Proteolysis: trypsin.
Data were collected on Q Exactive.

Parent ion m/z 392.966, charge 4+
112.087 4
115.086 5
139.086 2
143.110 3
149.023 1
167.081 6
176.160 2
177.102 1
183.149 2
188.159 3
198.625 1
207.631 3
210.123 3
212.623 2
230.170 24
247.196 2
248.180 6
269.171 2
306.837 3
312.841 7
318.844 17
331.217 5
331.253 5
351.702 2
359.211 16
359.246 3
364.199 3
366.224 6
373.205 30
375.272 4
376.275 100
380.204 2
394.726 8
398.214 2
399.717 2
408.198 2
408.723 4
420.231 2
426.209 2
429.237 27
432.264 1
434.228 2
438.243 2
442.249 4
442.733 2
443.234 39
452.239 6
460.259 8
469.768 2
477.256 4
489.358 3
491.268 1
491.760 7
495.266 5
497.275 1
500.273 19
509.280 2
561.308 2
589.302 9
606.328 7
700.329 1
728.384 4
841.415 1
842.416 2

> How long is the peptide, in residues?
Number of residues: 9.

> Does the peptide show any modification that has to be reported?
Yes, the following: a TMT 6/10/11-plex tag on the N-terminus, phosphorylation on S6 and a TMT 6/10/11-plex tag on K9.

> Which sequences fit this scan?
[+229.1629]-ETERAS[+79.9663]PIK[+229.1629], very high, 99%

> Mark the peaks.
376.275 [y1], 443.234 [b6-H3PO4²⁺], 373.205 [b4²⁺], 230.170 [cleaved tag], 359.211 [b1], 589.302 [b3], 460.259 [b2], 491.760 [b7-H3PO4²⁺], 331.217 [a1], 442.249 [b2-H2O], 112.087 [Imm-R-NH3], 408.723 [b5²⁺], 359.246 [y1-NH3], 489.358 [y2], 364.199 [b4-H2O²⁺], 561.308 [a3], 399.717 [b5-H2O²⁺], 432.264 [a2]

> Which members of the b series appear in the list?
b1, b2, b3, b4 and b5.